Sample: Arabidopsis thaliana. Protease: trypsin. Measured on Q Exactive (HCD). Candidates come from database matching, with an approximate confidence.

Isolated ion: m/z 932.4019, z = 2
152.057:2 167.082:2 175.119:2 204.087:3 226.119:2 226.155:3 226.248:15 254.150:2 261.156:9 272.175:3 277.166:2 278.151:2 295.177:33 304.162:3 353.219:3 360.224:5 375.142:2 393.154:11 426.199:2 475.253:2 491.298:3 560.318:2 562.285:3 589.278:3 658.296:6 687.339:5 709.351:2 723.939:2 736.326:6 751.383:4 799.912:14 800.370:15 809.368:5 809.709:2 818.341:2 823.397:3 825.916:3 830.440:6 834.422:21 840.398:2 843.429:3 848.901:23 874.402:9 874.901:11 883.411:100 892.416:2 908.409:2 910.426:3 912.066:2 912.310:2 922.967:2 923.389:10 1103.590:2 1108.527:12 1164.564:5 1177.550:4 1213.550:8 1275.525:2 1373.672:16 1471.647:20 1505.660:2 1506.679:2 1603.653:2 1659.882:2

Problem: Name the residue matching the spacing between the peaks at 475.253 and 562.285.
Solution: Gap: 87.032 | Match: serine (S) | Residue mass: 87.032

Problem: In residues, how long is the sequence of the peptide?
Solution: Its length is 16 residues.

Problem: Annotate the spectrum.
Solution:
m/z 261.16: y2+
m/z 360.22: y3+
m/z 475.25: y4+
m/z 562.29: y5+
m/z 709.35: y6+
m/z 823.40: y7+
m/z 910.43: y8+
m/z 1108.53: y10+
m/z 1275.53: y11+
m/z 1471.65: y13+
m/z 736.33: y13++
m/z 800.37: y14++
m/z 848.90: y15++
m/z 393.15: b3+
m/z 589.28: b5+
m/z 1603.65: b14+
m/z 892.42: y8-H2O+
m/z 1177.55: y11-H3PO4+
m/z 1373.67: y13-H3PO4+
m/z 687.34: y13-H3PO4++
m/z 751.38: y14-H3PO4++
m/z 799.91: y15-H3PO4++
m/z 167.08: b2-H3PO4+
m/z 295.18: b3-H3PO4+
m/z 375.14: b3-H2O+
m/z 491.30: b5-H3PO4+
m/z 658.30: b6-H3PO4+
m/z 1505.66: b14-H3PO4+
m/z 883.41: p-H3PO4++
m/z 923.39: p-H2O++
m/z 226.16: internal PK

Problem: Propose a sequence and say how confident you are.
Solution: {"S(ph)PKPVS(ph)PTSNFSDVNK": "99%"}

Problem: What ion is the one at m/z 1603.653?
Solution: Identity of m/z 1603.653: b14+ - the first 14 residues (SPKPVSPTSNFSDV), charge 1+.

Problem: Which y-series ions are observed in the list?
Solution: y2, y3, y4, y5, y6, y7, y8, y10, y11, y13, y14 and y15.

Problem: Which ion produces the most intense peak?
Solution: m/z 883.411, ion p-H3PO4++, the whole peptide after loss of phosphoric acid.

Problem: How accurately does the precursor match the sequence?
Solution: Since the calculated m/z is 932.3999, the error works out to +2.1 ppm.